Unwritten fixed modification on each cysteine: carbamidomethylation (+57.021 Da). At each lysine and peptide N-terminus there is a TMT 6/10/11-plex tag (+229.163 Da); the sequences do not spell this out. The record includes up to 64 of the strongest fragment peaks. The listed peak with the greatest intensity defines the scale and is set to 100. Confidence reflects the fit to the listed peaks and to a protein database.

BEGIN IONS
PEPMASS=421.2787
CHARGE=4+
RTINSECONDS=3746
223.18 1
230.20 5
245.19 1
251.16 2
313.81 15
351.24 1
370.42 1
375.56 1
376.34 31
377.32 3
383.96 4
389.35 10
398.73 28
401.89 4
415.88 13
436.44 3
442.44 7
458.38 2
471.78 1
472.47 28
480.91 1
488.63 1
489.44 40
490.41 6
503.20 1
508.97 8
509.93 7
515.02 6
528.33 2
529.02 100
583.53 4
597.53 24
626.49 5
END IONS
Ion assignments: 376.34 is y1+ | 489.44 is y2+ | 626.49 is y3+ | 313.81 is y3++ | 415.88 is b3++ | 529.02 is b5++ | 597.53 is b6++ | 398.73 is b6+++ | 472.47 is b4++ or y2-NH3+ | 377.32 is y1+ M+1 | 490.41 is y2+ M+1
Call: KNEILHLK
Reliability: secure, 99%
Molecular formula: C69[13C]12H139N16[15N]3O18
Mass error: -0.1 ppm
Intensity explained: 80%
Protein's organism: Homo sapiens
Neutral mass: 1681.086 Da
Residues whose order the peaks leave open: K1-E3

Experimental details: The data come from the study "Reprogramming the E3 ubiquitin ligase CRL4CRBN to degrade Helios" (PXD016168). Sample species: Homo sapiens. The sample: run type: fraction series; strain: Jurkat; material: cells; health: T-cell acute lymphoblastic leukemia cell line; time: 4 hours; tmt channels: vehicle (DMSO) x3, ALV1 1 µM, ALV2 1 µM; fraction: 15. Protease for the digest: trypsin. Instrument used: Orbitrap Fusion Lumos. Fragmentation used: CID. Fragments were measured at unit resolution, so match them within 0.5 m/z.